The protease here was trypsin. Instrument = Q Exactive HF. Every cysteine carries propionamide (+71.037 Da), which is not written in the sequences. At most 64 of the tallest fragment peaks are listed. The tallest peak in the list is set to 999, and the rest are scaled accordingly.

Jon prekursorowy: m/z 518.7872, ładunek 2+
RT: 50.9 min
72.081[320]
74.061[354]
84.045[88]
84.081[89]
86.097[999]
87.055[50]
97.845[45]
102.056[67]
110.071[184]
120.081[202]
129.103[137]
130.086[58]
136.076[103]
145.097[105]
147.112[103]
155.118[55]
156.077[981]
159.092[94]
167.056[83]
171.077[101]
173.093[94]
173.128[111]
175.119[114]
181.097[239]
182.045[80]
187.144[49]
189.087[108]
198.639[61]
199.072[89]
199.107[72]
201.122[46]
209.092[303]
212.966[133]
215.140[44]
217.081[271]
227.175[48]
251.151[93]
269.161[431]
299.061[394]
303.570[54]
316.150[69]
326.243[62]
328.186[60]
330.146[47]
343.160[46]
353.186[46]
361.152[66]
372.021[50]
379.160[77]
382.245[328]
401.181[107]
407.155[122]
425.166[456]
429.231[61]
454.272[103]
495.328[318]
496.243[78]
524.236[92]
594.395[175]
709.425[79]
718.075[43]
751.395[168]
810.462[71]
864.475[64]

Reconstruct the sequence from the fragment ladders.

The precursor's neutral mass is 1035.560 Da, given m/z 518.7872 and charge 2+.

Take water plus a proton (19.018) as the start and read the y series from the C-terminus:
y1 156.077: +137.059 = H
y2 269.161: +113.084 = L/I
y3 382.245: +113.084 = L/I
y4 495.328: +113.083 = L/I
y5 594.395: +99.067 = V
y6 709.425: +115.030 = D
y7 810.462: +101.037 = T
Last y ion to whole peptide (MH+): 226.11 = tentatively E + P, order unknown

From these steps alone: <gap 226.11>TDVLLLH. Each L may be isoleucine.

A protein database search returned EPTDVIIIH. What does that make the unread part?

EP weighs 226.095, for the gap of 226.11.
Total: 1035.560 Da calculated, 1035.560 Da from the precursor.

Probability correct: 0.99
Peaks accounted for: 86.097 Imm-L/I | 156.077 y1 | 425.166 b4-18 | 269.161 y2 | 74.061 Imm-T | 382.245 y3 | 72.081 Imm-V | 495.328 y4 | 209.092 b2-18 | 217.081 internal TD | 110.071 Imm-H | 594.395 y5 | 189.087 internal TD-28 | 454.272 y8^2 | 251.151 y2-18 | 524.236 b5-18 | 199.072 internal TD-18 | 84.045 Imm-E-18 | 709.425 y6 | 199.107 a2 | 810.462 y7 | 316.150 internal TDV | 102.056 a1 | 326.243 internal VII | 429.231 internal TDVI | 328.186 internal DVI | 227.175 internal II